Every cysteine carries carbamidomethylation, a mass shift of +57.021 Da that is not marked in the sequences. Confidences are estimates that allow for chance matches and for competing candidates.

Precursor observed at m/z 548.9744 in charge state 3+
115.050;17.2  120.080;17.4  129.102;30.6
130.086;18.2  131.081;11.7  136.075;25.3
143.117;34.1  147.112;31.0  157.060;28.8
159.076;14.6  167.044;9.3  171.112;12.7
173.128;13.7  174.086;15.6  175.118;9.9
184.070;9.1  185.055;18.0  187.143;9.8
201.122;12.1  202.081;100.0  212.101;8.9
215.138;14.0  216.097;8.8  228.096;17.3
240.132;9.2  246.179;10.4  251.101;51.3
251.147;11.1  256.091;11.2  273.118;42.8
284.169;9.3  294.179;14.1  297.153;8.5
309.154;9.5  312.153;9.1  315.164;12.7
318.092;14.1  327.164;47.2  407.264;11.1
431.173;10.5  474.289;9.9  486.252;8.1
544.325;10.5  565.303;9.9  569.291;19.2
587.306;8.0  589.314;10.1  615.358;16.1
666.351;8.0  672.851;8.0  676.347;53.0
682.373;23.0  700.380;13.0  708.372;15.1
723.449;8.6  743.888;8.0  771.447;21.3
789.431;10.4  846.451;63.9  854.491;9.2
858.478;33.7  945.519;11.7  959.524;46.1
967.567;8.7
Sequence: VGTLDTLVGLSDDLVK
Match confidence: firm
Calculated mass: 1643.8982 Da
Bond coverage: 10 of 15
Protein: V-type proton ATPase subunit C (TRIADDRAFT_19844, B3RKI5)
Location: 48-63
Observed mass: 1643.901 Da
Matched peaks:
129.102,a2
130.086,y1-NH3
147.112,y1
240.132,b3-H2O
246.179,y2
318.092,int SDD
431.173,int LSDD
474.289,y4
486.252,b5
569.291,b6-H2O
587.306,b6
589.314,y5
676.347,y6
682.373,b7-H2O
700.380,b7
789.431,y7
846.451,y8
945.519,y9

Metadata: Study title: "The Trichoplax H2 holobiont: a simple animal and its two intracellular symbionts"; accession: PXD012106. Material from Trichoplax sp. H2 was analysed. Sample conditions: material: whole animals. The digestion used trypsin. Fragmentation by HCD; spectra measured on Q Exactive.